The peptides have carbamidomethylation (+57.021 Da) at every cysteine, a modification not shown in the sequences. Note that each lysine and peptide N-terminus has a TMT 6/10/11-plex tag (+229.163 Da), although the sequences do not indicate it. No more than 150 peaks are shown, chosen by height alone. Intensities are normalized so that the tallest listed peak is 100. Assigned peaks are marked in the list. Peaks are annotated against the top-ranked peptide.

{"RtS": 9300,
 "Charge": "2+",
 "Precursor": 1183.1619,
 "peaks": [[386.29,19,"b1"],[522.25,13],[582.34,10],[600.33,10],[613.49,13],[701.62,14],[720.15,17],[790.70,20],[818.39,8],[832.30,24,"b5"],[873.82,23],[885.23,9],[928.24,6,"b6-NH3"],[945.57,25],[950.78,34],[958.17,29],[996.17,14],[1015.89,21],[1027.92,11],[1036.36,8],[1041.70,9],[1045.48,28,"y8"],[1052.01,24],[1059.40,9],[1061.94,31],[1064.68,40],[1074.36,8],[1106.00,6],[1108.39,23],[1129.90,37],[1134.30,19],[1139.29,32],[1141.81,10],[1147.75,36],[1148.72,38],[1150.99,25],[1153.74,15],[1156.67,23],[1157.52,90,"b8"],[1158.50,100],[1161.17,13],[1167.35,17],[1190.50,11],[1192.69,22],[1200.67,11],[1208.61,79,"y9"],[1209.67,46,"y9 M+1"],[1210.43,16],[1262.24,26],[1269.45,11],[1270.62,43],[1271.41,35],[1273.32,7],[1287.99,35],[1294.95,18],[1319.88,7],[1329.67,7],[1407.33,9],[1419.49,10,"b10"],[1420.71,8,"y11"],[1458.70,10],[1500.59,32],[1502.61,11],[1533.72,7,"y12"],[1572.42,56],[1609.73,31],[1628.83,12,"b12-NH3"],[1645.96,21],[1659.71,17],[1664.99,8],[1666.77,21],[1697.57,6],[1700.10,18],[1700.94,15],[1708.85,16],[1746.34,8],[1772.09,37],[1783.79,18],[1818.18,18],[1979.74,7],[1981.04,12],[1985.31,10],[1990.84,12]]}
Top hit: RDAMELPDYVLLTATAK
P(correct): 0.99
Molecular formula: C100[13C]8H179N23[15N]2O31S | Calculated mass: 2364.3129 Da | Precursor error: -1.5 ppm | Explained intensity: 19% | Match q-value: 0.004 | Organism: Homo sapiens | Order not fixed by the main ion series: D2-E5, P7-D8, L11-K17

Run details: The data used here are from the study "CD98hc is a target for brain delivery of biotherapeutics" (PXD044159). In terms of species, the sample is from Homo sapiens. The protease used was trypsin. These are CID spectra acquired on Orbitrap Fusion. Fragment masses are of low resolution, good to about 0.5 m/z.